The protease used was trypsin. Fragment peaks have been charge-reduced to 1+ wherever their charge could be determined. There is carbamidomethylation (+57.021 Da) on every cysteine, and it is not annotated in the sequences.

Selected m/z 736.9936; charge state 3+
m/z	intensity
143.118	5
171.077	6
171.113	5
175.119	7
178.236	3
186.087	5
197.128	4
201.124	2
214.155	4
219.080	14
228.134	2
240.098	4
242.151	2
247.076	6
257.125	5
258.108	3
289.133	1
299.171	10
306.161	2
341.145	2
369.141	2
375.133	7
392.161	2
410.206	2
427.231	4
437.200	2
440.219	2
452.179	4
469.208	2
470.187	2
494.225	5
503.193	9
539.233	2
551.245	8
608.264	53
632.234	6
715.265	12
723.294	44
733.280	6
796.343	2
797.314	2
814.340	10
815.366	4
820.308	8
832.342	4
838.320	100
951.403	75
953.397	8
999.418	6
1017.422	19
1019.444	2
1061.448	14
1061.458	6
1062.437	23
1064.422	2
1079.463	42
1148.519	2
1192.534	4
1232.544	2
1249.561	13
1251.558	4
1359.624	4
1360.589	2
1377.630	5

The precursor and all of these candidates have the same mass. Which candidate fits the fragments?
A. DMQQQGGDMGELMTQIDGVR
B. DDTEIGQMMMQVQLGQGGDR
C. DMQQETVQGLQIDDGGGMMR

Selected: C, DMQQETVQGLQIDDGGGMMR.

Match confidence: 0.99
What each peak is: 838.320: y8; 951.403: y9; 608.264: y6; 723.294: y7; 1079.463: y10; 1062.437: y10-17; 1017.422: b9; 219.080: a2; 1061.448: y10-18; 1249.561: y12; 715.265: b6-18; 299.171: QGL internal; 814.340: b7-18; 503.193: b4; 551.245: y5; 820.308: y8-18; 175.119: y1; 375.133: b3; 632.234: b5; 999.418: b9-18; 247.076: b2; 733.280: b6; 143.118: GL-28 internal; 257.125: QQ internal; 171.113: GL internal; 1377.630: y13; 494.225: y4; 186.087: QG internal; 1359.624: y13-18; 832.342: b7; 427.231: QGLQ internal; 1192.534: y11; 240.098: QE-18 internal; 214.155: LQ-28 internal; 258.108: QE internal; 242.151: LQ internal; 228.134: VQ internal; 1360.589: y13-17; 1232.544: y12-17; 306.161: y2; 201.124: TV internal; 437.200: y3; 289.133: y2-17